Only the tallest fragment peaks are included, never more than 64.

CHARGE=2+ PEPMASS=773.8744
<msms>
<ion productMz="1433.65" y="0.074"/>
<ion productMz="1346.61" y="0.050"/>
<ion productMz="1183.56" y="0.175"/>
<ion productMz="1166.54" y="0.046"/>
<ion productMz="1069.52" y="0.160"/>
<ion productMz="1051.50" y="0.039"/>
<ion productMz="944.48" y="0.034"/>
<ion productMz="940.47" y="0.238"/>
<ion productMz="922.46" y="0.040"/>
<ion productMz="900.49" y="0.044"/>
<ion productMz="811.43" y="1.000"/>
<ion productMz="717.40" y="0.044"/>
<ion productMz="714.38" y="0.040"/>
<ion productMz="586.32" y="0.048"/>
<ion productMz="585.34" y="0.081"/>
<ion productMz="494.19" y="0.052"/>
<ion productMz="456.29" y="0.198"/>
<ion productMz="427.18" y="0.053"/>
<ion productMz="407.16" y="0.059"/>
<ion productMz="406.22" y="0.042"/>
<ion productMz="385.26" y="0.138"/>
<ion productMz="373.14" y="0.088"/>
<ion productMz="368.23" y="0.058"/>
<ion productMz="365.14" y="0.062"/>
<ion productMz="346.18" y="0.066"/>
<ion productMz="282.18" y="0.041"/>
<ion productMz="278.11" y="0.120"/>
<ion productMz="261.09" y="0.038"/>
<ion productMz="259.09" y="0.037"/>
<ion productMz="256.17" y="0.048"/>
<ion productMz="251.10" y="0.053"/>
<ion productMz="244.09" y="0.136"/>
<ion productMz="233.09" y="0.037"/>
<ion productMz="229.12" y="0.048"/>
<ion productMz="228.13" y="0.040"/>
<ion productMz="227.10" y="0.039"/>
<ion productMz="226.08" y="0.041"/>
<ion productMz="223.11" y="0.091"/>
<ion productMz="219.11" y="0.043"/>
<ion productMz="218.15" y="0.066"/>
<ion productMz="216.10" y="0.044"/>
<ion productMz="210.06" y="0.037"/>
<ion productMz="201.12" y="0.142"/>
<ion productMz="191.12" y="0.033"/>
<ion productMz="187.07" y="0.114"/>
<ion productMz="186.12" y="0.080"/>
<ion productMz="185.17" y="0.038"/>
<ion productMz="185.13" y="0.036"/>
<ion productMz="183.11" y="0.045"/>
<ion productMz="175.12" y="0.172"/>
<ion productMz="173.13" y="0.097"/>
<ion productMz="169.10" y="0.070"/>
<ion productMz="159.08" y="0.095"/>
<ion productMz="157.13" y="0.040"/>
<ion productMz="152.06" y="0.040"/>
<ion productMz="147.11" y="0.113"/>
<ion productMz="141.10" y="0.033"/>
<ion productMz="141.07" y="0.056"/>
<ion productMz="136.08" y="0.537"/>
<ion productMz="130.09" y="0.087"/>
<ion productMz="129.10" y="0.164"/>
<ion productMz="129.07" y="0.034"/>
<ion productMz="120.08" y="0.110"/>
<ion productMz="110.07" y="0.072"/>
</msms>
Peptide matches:
#1 ISYNEEPEEAPLR (very high)
Modified residues: none; Elemental formula: C67H103N17O25; Precursor error: +2.0 ppm; Intensity explained: 74%; Bond coverage: 11 of 12; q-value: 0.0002; Source protein: Pinin/SDK/MemA protein domain-containing protein (pnn-1, Q95ZQ5); Position in protein: 39-51; Precursor neutral mass: 1545.734 Da; Residues the ladder does not order: P11-L12
Identified fragments:
immonium Y 136.08
internal-AP-CO 141.10
internal-AP 169.10
a2+ 173.13
y1+ 175.12
b2-H2O+ 183.11
b2+ 201.12
internal-NE-CO 216.10
internal-SY-CO 223.11
internal-NE-H2O 226.08
internal-EP 227.10
internal-SY-H2O 233.09
internal-NE 244.09
internal-SY 251.10
internal-EE 259.09
internal-YN 278.11
internal-APL 282.18
b3-H2O+ 346.18
internal-SYN 365.14
y3-NH3+ 368.23
internal-NEE 373.14
y3+ 385.26
y7++ 406.22
internal-YNE 407.16
internal-PEEA 427.18
y4+ 456.29
internal-SYNE 494.19
y5+ 585.34
y6+ 714.38
y7+ 811.43
y8-H2O+ 922.46
y8+ 940.47
y9-H2O+ 1051.50
y9+ 1069.52
y10-NH3+ 1166.54
y10+ 1183.56
y11+ 1346.61
y12+ 1433.65

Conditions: The study covers Caenorhabditis elegans and Homo sapiens. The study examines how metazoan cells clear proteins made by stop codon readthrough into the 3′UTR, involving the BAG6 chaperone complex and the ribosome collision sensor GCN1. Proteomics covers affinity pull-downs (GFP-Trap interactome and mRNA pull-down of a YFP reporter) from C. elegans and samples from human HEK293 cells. Peptides were generated by digestion with trypsin. The spectra come from Q Exactive HF, and fragmentation was by HCD.